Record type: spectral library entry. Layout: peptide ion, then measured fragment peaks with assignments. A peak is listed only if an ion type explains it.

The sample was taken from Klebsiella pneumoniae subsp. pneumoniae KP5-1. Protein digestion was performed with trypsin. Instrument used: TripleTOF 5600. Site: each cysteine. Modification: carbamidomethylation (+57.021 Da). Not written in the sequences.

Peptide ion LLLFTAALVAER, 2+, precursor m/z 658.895
- 175.116 | 9 [y1]
- 199.183 | 20 [a2]
- 227.175 | 52 [b2]
- 261.157 | 5 [int(LF)]
- 340.260 | 27 [b3]
- 375.203 | 10 [y3]
- 474.271 | 16 [y4]
- 536.827 | 10 [y10-H2O²⁺]
- 587.353 | 39 [y5]
- 602.335 | 10 [y11²⁺]
- 650.366 | 12 [precursor-NH3²⁺]
- 729.425 | 52 [y7]
- 812.456 | 12 [y8-H2O]
- 830.466 | 76 [y8]
- 843.519 | 9 [b8]
- 959.499 | 5 [y9-H2O]
- 977.545 | 99 [y9]
- 1072.610 | 6 [y10-H2O]
- 1090.612 | 100 [y10]
- 1203.675 | 5 [y11]
Confidence: secure, 99%

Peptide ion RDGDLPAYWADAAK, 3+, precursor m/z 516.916
- 327.668 | 16 [b6²⁺]
- 329.151 | 5 [b3]
- 363.181 | 11 [b7²⁺]
- 404.216 | 21 [y4]
- 444.185 | 60 [b4]
- 475.248 | 44 [y5]
- 537.739 | 7 [b9²⁺]
- 557.257 | 100 [b5]
- 643.308 | 9 [y6-H2O]
- 661.328 | 74 [y6]
- 697.352 | 18 [a7]
- 725.352 | 86 [b7]
- 726.346 | 12 [b7 iso1]
- 824.400 | 16 [y7]
- 860.427 | 9 [a8]
- 888.417 | 42 [b8]
- 895.428 | 41 [y8]
- 992.489 | 12 [y9]
- 1145.544 | 11 [b10]
Confidence: secure, 99%

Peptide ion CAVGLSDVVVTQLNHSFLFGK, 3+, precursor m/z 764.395
- 204.081 | 50 [a2]
- 232.075 | 66 [b2]
- 302.132 | 9 [int(SDV)]
- 303.150 | 11 [a3]
- 331.141 | 62 [b3]
- 351.199 | 14 [y3]
- 388.158 | 11 [b4]
- 401.206 | 7 [int(SDVV)]
- 464.280 | 6 [y4]
- 501.252 | 13 [b5]
- 588.284 | 4 [b6]
- 611.337 | 7 [y5]
- 646.329 | 5 [y11²⁺]
- 681.369 | 4 [y6-NH3]
- 698.392 | 11 [y6]
- 745.407 | 13 [y13²⁺]
- 758.392 | 11 [precursor-H2O³⁺]
- 835.447 | 10 [y7]
- 895.971 | 45 [y16²⁺]
- 949.489 | 16 [y8]
- 952.516 | 20 [y17²⁺]
- 970.976 | 8 [b18²⁺]
- 972.524 | 4 [y18-NH3²⁺]
- 981.031 | 100 [y18²⁺]
- 1030.565 | 79 [y19²⁺]
- 1062.574 | 21 [y9]
- 1066.071 | 8 [y20²⁺]
- 1172.606 | 9 [y10-H2O]
- 1190.634 | 17 [y10]
- 1274.630 | 7 [y11-NH3]
- 1291.678 | 53 [y11]
- 1372.726 | 4 [y12-H2O]
- 1390.742 | 42 [y12]
- 1489.818 | 29 [y13]
- 1588.872 | 9 [y14]
- 1703.902 | 22 [y15]
Confidence: secure, 99%